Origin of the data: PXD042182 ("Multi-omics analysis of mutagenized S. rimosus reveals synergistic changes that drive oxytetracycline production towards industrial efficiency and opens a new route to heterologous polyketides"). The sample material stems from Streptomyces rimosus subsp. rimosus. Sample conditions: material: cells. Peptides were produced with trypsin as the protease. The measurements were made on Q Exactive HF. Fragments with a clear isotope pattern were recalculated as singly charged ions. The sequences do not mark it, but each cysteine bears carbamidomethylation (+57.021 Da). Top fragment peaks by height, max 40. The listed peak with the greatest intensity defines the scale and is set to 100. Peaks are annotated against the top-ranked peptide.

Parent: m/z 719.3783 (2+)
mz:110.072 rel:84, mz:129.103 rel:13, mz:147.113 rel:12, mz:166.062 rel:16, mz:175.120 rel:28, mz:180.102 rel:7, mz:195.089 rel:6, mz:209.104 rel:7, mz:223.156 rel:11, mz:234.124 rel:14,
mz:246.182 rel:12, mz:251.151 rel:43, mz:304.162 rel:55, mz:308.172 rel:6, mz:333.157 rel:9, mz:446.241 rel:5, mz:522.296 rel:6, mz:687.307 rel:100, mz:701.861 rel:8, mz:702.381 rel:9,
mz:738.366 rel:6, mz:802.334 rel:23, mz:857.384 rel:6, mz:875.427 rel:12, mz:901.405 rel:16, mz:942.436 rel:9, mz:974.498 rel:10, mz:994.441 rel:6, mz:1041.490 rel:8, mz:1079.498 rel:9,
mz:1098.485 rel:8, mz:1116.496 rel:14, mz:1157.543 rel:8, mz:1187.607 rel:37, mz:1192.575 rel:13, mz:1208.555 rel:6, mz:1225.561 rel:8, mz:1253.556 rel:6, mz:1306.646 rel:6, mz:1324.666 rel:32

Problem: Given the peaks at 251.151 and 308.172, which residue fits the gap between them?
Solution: A gap of 57.021 fits glycine (G), residue mass 57.021.

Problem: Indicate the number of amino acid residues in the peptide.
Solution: 13 residues long.

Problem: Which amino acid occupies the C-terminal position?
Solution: Lysine, symbol K.

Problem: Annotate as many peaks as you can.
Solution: 147.113: y1 +K | 246.182: y2 +V | 522.296: y4 +FE | 738.366: y6 +TD | 875.427: y7 +H | 974.498: y8 +V | 1187.607: y11 +GGV | 1324.666: y12 +H | 251.151: b2 +LH | 308.172: b3 +G | 1192.575: b11 | 129.103: y1-H2O | 1306.646: y12-H2O | 223.156: a2 | 195.089: HG internal | 110.072: H immonium

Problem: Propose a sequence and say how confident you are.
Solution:
1) LHGGVVHTDFEVK, probability 0.99

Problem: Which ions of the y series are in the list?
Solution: y1, y2, y4, y6, y7, y8, y11 and y12.